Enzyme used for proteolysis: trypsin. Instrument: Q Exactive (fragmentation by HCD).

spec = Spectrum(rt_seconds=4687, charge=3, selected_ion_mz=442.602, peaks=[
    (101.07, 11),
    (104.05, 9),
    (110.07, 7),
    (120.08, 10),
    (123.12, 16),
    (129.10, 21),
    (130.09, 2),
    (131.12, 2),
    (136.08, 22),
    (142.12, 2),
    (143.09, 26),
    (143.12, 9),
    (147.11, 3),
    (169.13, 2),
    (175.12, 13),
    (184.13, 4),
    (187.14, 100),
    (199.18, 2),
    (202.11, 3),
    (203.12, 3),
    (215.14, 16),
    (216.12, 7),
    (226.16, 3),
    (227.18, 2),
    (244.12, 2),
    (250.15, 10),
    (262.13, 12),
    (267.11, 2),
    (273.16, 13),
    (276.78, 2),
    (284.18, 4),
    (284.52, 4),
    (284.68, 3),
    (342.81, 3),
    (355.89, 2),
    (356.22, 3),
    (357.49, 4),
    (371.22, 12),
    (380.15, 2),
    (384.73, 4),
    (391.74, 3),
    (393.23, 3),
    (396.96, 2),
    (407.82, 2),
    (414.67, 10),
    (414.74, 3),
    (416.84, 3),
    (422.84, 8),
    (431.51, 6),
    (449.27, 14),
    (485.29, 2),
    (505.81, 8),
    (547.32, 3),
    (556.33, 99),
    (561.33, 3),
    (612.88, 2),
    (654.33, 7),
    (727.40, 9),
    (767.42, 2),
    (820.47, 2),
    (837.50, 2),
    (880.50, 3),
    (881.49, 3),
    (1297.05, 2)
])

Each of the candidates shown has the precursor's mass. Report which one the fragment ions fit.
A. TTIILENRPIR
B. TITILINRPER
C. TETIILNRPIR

B, namely TITILINRPER. Matched b and y ions per candidate: 4 for A, 6 for B and 2 for C.

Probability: 99%
Peak assignments:
175.12 → y1+
449.27 → y7++
505.81 → y8++
556.33 → y9++
371.22 → y9+++
612.88 → y10++
215.14 → b2+
654.33 → y5-NH3+
767.42 → y6-NH3+
880.50 → y7-NH3+
547.32 → y9-H2O++
187.14 → a2+
199.18 → IL-CO internal
227.18 → IL internal